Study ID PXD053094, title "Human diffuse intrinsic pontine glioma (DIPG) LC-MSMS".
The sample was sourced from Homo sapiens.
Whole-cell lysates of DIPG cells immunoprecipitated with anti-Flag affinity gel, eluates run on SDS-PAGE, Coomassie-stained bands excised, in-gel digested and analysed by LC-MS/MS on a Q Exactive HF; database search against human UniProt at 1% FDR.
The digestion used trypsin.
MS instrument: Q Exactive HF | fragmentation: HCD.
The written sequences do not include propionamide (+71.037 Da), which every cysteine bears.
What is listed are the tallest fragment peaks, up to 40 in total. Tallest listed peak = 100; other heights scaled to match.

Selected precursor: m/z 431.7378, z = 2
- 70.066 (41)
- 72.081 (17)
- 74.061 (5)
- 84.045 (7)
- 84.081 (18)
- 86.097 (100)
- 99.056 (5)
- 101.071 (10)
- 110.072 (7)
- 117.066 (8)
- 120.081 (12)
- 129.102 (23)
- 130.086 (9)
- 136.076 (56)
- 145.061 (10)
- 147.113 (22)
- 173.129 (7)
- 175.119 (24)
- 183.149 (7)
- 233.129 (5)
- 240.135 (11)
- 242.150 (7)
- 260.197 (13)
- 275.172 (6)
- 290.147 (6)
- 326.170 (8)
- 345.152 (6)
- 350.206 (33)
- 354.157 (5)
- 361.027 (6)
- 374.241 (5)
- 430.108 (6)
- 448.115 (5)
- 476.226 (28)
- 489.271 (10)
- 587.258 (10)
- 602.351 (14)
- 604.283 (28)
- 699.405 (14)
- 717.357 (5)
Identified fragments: P immonium at 70.07, V immonium at 72.08, Q-NH3 immonium at 84.05, K-NH3 immonium at 84.08, L/I immonium at 86.10, Q immonium at 101.07, y1-H2O at 129.10, y1-NH3 at 130.09, Y immonium at 136.08, y1 at 147.11, a2 at 233.13, y2 at 275.17, int(PLD) at 326.17, y6²⁺ at 350.21, y3 at 374.24, y4 at 489.27, y5 at 602.35, y6 at 699.41
Candidates, best first:
#1 YPLDVQK, probability 99%
Molecular formula: C40H63N9O12; Theoretical neutral mass: 861.4596 Da; Error: +1.7 ppm; Intensity explained: 64%; Backbone bonds with an ion: 6 of 6; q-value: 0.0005; Source protein: Probable RNA polymerase II nuclear localization protein SLC7A6OS (SLC7A6OS, Q96CW6); Protein positions: 290-296; Precursor neutral mass: 861.461 Da; Stretches of unproven order: none